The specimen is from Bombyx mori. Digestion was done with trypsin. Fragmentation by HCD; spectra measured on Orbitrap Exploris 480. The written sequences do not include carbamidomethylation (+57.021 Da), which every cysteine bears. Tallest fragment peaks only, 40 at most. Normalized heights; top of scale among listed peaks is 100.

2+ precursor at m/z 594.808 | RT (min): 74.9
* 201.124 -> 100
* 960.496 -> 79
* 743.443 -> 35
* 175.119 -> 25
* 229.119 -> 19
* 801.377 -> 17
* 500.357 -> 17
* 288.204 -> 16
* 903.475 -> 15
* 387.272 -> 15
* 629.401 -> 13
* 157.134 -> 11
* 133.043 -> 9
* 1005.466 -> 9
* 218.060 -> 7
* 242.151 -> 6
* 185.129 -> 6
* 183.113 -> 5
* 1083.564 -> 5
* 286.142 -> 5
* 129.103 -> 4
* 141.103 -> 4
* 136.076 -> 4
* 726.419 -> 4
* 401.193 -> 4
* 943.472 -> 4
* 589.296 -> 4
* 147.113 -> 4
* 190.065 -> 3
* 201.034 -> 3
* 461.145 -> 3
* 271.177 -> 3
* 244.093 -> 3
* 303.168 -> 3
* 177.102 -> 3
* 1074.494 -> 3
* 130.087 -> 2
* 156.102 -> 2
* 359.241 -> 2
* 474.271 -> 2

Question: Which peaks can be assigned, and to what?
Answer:
- y(1), 175.119
- y(2), 288.204
- y(3), 387.272
- y(4), 500.357
- y(5), 629.401
- y(6), 743.443
- y(7), 903.475
- y(8), 960.496
- b(2), 229.119
- b(3), 286.142
- y(2)-NH3, 271.177
- y(6)-NH3, 726.419
- y(8)-NH3, 943.472
- a(2), 201.124
- int(GC-CO), 190.065
- int(GC), 218.060
- int(NE), 244.093
- int(GCNE), 461.145
- imm(C(cam)), 133.043

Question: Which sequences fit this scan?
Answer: DLGCNELVIR
Match probability: 0.99
Further peaks fit a co-eluting peptide: AIGFPDDDAIR (2+), giving b(2) 185.129, b(3) 242.151, y(3) 359.241, y(4) 474.271, y(5) 589.296, y(7) 801.377, y(9) 1005.466